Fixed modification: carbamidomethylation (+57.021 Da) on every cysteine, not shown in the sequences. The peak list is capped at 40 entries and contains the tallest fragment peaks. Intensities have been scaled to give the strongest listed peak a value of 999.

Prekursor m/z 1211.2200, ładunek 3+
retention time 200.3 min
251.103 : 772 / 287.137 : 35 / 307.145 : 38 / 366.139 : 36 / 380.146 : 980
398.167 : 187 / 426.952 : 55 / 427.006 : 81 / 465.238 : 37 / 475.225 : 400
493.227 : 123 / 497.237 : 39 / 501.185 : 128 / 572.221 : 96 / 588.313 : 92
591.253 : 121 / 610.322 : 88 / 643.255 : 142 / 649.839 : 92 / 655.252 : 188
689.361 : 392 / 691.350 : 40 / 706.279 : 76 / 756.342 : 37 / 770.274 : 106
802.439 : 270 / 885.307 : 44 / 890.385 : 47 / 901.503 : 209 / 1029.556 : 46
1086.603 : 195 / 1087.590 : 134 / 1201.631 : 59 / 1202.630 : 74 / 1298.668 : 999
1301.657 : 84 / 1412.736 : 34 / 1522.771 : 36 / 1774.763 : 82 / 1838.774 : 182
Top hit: [+43.0058]-DFENEMATAASSSSLEKSYELPDGQVITIGNER
Match confidence: 90%
Modifications: carbamylation on the N-terminus
Formula: C152H239N41O60S
Calculated mass: 3630.6632 Da
Mass error: -6.9 ppm
Measured neutral mass: 3630.638 Da
Peak annotations:
- 1298.67: y(12)
- 380.15: int(SYE)
- 251.10: int(SY)
- 475.23: y(4)
- 689.36: y(6)
- 802.44: y(7)
- 901.50: y(8)
- 1086.60: y(10)
- 398.17: int(PDGQ)
- 493.23: int(SYEL)
- 588.31: y(5)
- 649.84: y(12)++
- 610.32: int(PDGQVI)
- 1202.63: y(11) isotope
- 1201.63: y(11)
- 1029.56: y(9)
- 497.24: int(PDGQV)
- 1522.77: y(14)-H2O
- 287.14: y(2)-NH3

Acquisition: The sample is from Homo sapiens. Sample conditions: material: eutopic endometrial stromal cells; clinical group: control (no endometriosis); method: SILAC spike-in standard, Q Exactive LC-MS/MS. The data were collected using HCD fragmentation.